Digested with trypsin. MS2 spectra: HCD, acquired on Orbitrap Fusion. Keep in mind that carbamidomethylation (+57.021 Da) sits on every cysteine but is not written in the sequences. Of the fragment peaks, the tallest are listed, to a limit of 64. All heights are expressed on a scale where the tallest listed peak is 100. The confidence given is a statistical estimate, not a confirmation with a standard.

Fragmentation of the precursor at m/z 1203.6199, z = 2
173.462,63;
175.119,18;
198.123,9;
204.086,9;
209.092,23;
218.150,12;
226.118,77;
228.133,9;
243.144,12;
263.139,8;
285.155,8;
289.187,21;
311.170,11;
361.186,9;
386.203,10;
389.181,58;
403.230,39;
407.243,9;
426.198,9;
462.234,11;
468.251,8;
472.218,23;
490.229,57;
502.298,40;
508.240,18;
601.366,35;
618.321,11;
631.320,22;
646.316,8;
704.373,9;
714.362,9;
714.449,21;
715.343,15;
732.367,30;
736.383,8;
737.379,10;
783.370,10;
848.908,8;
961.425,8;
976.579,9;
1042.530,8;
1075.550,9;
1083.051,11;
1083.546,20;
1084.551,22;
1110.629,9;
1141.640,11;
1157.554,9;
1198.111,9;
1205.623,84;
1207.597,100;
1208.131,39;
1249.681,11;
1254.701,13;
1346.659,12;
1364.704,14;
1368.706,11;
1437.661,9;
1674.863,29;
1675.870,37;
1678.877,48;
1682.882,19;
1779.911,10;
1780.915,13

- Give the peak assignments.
    218.150 y2
  289.187 y3
  403.230 y4
  502.298 y5
  601.366 y6
  714.449 y7
  976.579 y9
  1249.681 y12
  1364.704 y13
  1674.863 y16
  243.144 b2
  468.251 b4
  631.320 b5
  732.367 b6
  1042.530 b9
  1157.554 b10
  386.203 y4-NH3
  226.118 b2-NH3
  714.362 b6-H2O
  715.343 b6-NH3
  704.373 a6
  285.155 VNA internal
  311.170 PNV internal
  389.181 PQY internal
  426.198 PNVD internal
  490.229 PQYT internal
  1675.870 y16 M+1

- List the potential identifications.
  NKPQYTPNVDTGDYVIVVNAAK
P(correct): 0.99

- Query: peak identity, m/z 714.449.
  m/z 714.449 is assigned as y7, that is, the last 7 residues (IVVNAAK), charge 1+.

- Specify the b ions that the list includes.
  b2, b4, b5, b6, b9 and b10.

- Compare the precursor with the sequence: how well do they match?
  Referenced to the computed m/z of 1203.6186, the error is +1.1 ppm.

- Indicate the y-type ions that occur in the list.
  y2, y3, y4, y5, y6, y7, y9, y12, y13 and y16.